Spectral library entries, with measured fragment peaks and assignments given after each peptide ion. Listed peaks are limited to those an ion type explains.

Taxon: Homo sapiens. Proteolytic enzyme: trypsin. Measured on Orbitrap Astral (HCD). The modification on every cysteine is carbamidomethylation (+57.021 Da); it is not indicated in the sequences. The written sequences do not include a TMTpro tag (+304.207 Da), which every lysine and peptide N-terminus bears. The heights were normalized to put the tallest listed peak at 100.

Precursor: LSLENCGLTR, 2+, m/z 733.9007
112.086=45.44 <immonium R-NH3>
158.092=41.87 <y1-NH3>
175.118=59.93 <y1>
259.140=36.23 <y2-NH3>
305.215=28.84 <whole tag>
332.101=27.85 <internal-NCG>
390.306=47.62 <a1>
418.299=73.03 <b1>
618.410=32.59 <b3>
703.320=28.02 <y6-NH3>
720.349=51.19 <y6>
962.473=51.27 <y8>
1049.504=100.00 <y9>
Confidence: 99%

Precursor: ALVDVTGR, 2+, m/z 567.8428
112.087=8.22 <immonium R-NH3>
158.092=11.91 <y1-NH3>
175.119=32.20 <y1>
215.114=10.97 <y2-NH3>
232.140=4.79 <y2>
305.213=4.49 <whole tag>
414.246=5.63 <y4-H2O>
415.231=5.98 <y4-NH3>
432.256=100.00 <y4>
547.283=16.43 <y5>
588.402=9.96 <b3>
703.431=23.62 <b4>
903.548=4.30 <b6>
Confidence: 95%

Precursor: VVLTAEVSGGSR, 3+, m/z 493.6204
112.086=12.01 <immonium R-NH3>
145.096=9.23 <internal-TA-CO>
158.092=11.58 <y1-NH3>
173.092=11.80 <internal-TA>
175.119=17.25 <y1>
201.086=15.66 <internal-AE>
202.081=9.55 <internal-SGG>
245.125=9.99 <y2-NH3>
302.136=20.90 <internal-TAE>
305.214=7.90 <whole tag>
376.192=49.78 <y4>
376.286=9.92 <a1>
404.281=75.78 <b1>
463.226=100.00 <y5>
503.351=98.49 <b2>
562.293=62.74 <y6>
616.435=82.81 <b3>
673.326=9.74 <y7-H2O>
691.335=44.12 <y7>
699.468=43.46 <b4-H2O>
717.480=26.51 <b4>
762.372=31.40 <y8>
788.516=10.09 <b5>
863.426=8.45 <y9>
917.563=44.46 <b6>
Confidence: 99%